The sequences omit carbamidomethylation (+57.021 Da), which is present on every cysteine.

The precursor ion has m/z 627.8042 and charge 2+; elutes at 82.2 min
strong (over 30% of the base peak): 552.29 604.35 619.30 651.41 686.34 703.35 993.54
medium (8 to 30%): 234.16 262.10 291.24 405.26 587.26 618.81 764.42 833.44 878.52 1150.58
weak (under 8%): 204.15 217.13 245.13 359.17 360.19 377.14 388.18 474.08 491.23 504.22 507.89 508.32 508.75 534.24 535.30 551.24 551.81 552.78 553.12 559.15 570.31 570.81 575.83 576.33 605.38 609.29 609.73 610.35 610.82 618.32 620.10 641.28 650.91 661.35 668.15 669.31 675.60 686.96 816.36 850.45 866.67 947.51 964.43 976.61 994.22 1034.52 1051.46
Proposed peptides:
  NFDNLVFNSGK | almost certain, 99%
Modified residues: none
Chemical formula: C56H83N15O18
Calculated mass: 1253.6041 Da
Matched intensity: 83%
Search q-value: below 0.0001
Taxon: Prymnesium parvum
Residues whose order the peaks leave open: G10-K11
Fragment matches: 204.15 = y2; 234.16 = a2; 245.13 = b2-NH3; 262.10 = b2; 291.24 = y3; 359.17 = b3-H2O; 377.14 = b3; 388.18 = y4-NH3; 405.26 = y4; 491.23 = b4; 534.24 = y5-H2O; 535.30 = y5-NH3; 552.29 = y5; 570.81 = y10²⁺; 576.33 = a5; 587.26 = b5-NH3; 604.35 = b5; 605.38 = b5+i; 619.30 = precursor-H2O²⁺; 651.41 = y6; 686.34 = b6-NH3; 703.35 = b6; 764.42 = y7; 833.44 = b7-NH3; 850.45 = b7; 878.52 = y8; 947.51 = b8-NH3; 964.43 = b8; 993.54 = y9; 1034.52 = b9-NH3; 1051.46 = b9

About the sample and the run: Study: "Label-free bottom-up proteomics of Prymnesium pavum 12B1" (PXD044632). The sample was prepared from Prymnesium parvum. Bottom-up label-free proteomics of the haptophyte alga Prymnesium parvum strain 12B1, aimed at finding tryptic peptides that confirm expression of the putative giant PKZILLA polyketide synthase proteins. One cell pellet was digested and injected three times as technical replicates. Protein digestion was performed with trypsin. Acquired on Orbitrap Fusion with CID. Fragment masses are of low resolution, good to about 0.5 m/z.